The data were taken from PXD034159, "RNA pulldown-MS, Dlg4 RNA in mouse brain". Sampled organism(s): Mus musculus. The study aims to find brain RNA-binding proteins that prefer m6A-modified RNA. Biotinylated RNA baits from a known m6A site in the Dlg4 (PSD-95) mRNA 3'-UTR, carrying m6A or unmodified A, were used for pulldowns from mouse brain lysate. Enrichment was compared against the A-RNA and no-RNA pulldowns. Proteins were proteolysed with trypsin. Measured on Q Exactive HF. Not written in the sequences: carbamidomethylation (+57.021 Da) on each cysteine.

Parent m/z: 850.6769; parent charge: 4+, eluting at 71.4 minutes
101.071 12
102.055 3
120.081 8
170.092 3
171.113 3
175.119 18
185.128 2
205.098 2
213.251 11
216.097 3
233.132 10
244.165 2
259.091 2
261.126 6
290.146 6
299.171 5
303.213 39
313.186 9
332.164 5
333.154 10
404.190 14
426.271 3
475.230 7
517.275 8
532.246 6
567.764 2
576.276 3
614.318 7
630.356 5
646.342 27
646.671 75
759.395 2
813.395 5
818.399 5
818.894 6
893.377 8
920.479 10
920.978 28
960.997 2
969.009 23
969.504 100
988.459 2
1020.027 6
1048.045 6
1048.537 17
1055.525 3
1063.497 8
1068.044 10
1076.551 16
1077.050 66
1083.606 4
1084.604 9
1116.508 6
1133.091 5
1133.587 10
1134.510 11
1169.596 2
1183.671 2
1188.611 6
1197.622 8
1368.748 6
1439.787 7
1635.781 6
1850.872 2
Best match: FGQAATMEGIGAIGGTPPAFNRPAPGAEFAPNKR as its M+1 isotope (fairly high, 90%)
Elemental formula: C151H232N44O44S; Calculated monoisotopic mass: 3397.6990 Da; Explained intensity: 74%; Measured neutral mass: 3398.678 Da (M+1 peak)
Annotation:
101.071 12 Q immonium
102.055 3 E immonium
120.081 8 F immonium
170.092 3 unknown
171.113 3 unknown
175.119 18 y_1
185.128 2 unknown
205.098 2 b_2
213.251 11 unknown
216.097 3 int(GGT)
233.132 10 unknown
244.165 2 unknown
259.091 2 unknown
261.126 6 unknown
290.146 6 unknown
299.171 5 int(GIGA)
303.213 39 y_2
313.186 9 unknown
332.164 5 unknown
333.154 10 b_3
404.190 14 b_4
426.271 3 unknown
475.230 7 b_5
517.275 8 unknown
532.246 6 unknown
567.764 2 unknown
576.276 3 b_6
614.318 7 unknown
630.356 5 unknown
646.342 27 y_18 3+
646.671 75 y_18 3+ iso1
759.395 2 unknown
813.395 5 unknown
818.399 5 unknown
818.894 6 unknown
893.377 8 b_9
920.479 10 y_17 2+
920.978 28 y_17 2+ iso1
960.997 2 unknown
969.009 23 y_18 2+
969.504 100 y_18 2+ iso1
988.459 2 b_10-H2O
1020.027 6 unknown
1048.045 6 y_20 2+
1048.537 17 unknown
1055.525 3 unknown
1063.497 8 b_11
1068.044 10 y_21-NH3 2+
1076.551 16 y_21 2+
1077.050 66 y_21 2+ iso1
1083.606 4 unknown
1084.604 9 unknown
1116.508 6 b_12-H2O
1133.091 5 y_22 2+
1133.587 10 y_22 2+ iso1
1134.510 11 b_12
1169.596 2 unknown
1183.671 2 unknown
1188.611 6 y_24-NH3 2+
1197.622 8 unknown
1368.748 6 unknown
1439.787 7 unknown
1635.781 6 unknown
1850.872 2 unknown